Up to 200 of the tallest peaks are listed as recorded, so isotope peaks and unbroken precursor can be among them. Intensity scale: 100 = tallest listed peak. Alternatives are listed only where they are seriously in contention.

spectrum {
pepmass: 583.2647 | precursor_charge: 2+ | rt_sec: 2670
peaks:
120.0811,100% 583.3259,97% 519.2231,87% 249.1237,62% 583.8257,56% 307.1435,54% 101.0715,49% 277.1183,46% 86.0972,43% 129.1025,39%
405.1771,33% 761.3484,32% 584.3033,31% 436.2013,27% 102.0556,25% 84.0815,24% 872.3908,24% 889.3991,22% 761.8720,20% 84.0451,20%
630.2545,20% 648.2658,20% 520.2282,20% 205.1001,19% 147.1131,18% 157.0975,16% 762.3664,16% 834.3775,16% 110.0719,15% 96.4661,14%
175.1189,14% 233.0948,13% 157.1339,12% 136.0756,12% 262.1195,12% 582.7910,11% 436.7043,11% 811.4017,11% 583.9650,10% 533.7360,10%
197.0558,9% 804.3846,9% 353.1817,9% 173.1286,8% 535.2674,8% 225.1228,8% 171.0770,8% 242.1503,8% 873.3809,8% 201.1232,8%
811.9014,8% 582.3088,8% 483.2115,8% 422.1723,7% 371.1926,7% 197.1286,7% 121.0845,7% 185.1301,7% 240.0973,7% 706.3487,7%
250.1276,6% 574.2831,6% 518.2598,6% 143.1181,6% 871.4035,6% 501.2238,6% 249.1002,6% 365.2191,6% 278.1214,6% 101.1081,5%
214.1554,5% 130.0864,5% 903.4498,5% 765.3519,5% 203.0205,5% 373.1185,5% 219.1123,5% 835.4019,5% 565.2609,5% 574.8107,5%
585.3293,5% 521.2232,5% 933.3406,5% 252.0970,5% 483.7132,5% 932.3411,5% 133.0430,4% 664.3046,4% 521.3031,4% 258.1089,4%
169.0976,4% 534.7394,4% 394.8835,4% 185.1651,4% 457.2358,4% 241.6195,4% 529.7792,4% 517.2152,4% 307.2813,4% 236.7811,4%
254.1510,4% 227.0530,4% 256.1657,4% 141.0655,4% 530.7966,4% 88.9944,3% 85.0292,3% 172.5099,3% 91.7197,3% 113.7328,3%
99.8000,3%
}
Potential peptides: {"FEQLEPDC(+57.02)K": "very high"}
Precursor error: +2.3 ppm
Bond coverage: 7 of 8
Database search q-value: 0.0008
Precursor neutral mass: 1164.515 Da
Peak assignments:
- 120.0811: F immonium
- 519.2231: y4
- 249.1237: a2
- 307.1435: y2
- 101.0715: Q immonium
- 277.1183: b2
- 86.0972: L/I immonium
- 129.1025: y1-H2O
- 405.1771: b3
- 761.3484: y6
- 436.2013: y7-H2O++
- 102.0556: E immonium
- 84.0815: K-NH3 immonium
- 84.0451: E-H2O immonium
- 630.2545: y5-H2O
- 648.2658: y5
- 520.2282: y4 isotope
- 147.1131: y1
- 436.7043: y7-H2O++ isotope
- 353.1817: internal EQL-H2O
- 242.1503: internal QL
- 422.1723: y3
- 371.1926: internal EQL
- 121.0845: F immonium isotope
- 240.0973: internal EQ-H2O
- 250.1276: a2 isotope
- 518.2598: b4
- 871.4035: y7-H2O
- 278.1214: b2 isotope
- 101.1081: K immonium
- 214.1554: internal QL-CO
- 130.0864: y1-NH3
- 373.1185: internal PDC(+57.02)
- 133.0430: C(cam) immonium
- 258.1089: internal EQ

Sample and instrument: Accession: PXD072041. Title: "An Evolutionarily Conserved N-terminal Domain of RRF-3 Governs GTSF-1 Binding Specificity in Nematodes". The study's record names Caenorhabditis briggsae and Pristionchus pacificus. Recorded for this sample: material: whole animals (gravid adults); genotype: wild type; treatment: IgG control (rabbit IgG); time: adult; extract: immunoprecipitation. For digestion, trypsin was used. Fragmentation by HCD; spectra measured on Q Exactive Plus.